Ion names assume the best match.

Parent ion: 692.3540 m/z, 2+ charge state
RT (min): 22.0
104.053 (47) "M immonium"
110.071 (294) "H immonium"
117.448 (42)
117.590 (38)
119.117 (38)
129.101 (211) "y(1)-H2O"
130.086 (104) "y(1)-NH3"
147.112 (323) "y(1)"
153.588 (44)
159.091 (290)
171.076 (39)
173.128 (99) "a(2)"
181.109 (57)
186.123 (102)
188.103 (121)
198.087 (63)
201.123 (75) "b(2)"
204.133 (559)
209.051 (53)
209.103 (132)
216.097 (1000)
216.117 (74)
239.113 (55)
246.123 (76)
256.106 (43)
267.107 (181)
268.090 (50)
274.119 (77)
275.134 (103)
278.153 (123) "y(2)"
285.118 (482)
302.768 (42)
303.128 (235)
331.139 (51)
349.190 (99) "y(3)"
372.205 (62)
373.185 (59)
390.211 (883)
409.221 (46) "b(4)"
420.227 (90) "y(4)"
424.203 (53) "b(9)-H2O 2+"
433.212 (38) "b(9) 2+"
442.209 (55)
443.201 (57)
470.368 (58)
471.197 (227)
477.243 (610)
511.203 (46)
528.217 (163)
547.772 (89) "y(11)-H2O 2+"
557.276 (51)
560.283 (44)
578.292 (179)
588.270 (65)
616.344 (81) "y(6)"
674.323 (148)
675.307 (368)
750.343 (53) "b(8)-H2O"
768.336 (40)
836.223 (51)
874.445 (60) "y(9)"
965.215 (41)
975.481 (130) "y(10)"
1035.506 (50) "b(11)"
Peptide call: SIAHTGNSPVAAMK (confident)
Molecular formula: C58H98N18O19S; Error: -3.0 ppm; Intensity explained: 22%; Neutral mass: 1382.693 Da; Residues the ladder does not order: S1-I2, A3-H4, G6-S8

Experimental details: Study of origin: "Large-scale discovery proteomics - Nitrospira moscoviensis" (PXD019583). Sample species: Nitrospira moscoviensis. Recorded for this sample: run type: fraction series; strain: M-1; genome: NZ_CP011801.1; material: cells; medium: NOB mineral salts medium with nitrite; setting: membrane bioreactor, steady state; extract: soluble protein fraction, high pH reversed-phase fractionated; fraction: high pH fraction 4. Proteolysis was carried out with trypsin. MS instrument: Q Exactive.